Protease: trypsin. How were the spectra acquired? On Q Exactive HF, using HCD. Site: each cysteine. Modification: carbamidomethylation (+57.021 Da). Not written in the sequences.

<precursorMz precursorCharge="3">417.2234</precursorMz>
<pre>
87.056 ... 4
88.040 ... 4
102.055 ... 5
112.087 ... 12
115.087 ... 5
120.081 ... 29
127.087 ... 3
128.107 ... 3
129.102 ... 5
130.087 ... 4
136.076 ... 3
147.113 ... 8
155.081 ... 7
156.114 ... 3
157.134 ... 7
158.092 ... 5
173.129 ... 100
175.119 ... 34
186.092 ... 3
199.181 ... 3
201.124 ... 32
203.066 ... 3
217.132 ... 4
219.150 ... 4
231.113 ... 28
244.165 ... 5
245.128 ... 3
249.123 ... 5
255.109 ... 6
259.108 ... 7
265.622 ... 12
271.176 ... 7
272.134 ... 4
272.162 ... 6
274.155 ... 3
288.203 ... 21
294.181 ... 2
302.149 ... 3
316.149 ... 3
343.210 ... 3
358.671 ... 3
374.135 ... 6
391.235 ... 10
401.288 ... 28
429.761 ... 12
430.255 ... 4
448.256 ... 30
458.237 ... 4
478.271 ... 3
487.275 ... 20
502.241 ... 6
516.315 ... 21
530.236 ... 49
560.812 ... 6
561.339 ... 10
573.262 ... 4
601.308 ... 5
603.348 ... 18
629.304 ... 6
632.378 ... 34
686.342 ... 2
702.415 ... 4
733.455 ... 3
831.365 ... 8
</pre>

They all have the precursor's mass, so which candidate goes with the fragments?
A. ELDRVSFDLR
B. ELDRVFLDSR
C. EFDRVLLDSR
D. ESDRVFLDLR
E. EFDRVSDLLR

Choice E (EFDRVSDLLR).

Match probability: 0.99
Explained peaks:
y1	175.119
y2	288.203
y3	401.288
y4	516.315
y5	603.348
y6	702.415
y7(2+)	429.761
y8(2+)	487.275
y9(2+)	560.812
y1-17	158.092
y2-17	271.176
y8-18(2+)	478.271
b2-18	259.108
b3-18	374.135
b4-18	530.236
b4-18(2+)	265.622
b5-18	629.304
b6-18(2+)	358.671
b7-18	831.365
a1	102.055
a2	249.123
internal-SD	203.066
internal-DR	272.134
internal-SDL	316.149
internal-RVS	343.210
internal-DRVS	458.237
imm D	88.040
imm R-17	112.087
imm F	120.081